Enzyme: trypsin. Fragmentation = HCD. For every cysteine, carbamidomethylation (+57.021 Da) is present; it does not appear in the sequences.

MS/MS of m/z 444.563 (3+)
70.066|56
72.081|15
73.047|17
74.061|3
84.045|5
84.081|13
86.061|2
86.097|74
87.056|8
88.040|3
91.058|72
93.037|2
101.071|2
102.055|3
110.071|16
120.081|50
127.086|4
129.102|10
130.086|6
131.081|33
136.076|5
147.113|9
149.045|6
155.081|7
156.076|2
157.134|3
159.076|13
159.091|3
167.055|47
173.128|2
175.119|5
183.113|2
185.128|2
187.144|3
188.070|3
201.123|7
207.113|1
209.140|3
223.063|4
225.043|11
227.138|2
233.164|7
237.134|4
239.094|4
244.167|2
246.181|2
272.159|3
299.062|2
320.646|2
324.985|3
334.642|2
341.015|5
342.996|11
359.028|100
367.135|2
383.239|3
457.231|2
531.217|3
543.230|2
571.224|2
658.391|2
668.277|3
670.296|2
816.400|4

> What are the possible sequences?
SALFPGFNDHVK (firm)

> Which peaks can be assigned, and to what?
imm P = 70.066; imm V = 72.081; y1²⁺ = 74.061; imm K-NH3 = 84.081; imm L/I = 86.097; imm N = 87.056; imm D = 88.040; imm H = 110.071; imm F = 120.081; internal-PG-CO = 127.086; y1-H2O = 129.102; y1-NH3 = 130.086; a2 = 131.081; y1 = 147.113; internal-PG = 155.081; internal-AL-CO = 157.134; b2 = 159.076; internal-AL = 185.128; internal-HV-CO = 209.140; internal-HV = 237.134; a3 = 244.167; y2 = 246.181; b3 = 272.159; internal-NDH = 367.135; y3 = 383.239; y8²⁺ = 457.231; internal-PGFND = 531.217; internal-PGFNDH = 668.277; y7 = 816.400

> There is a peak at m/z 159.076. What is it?
m/z 159.076 is due to b2, that is, the first 2 residues (SA), charge 1+.

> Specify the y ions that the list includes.
y1, y2, y3, y7 and y8.

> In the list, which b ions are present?
b2 and b3.

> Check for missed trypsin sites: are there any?
Count: 0.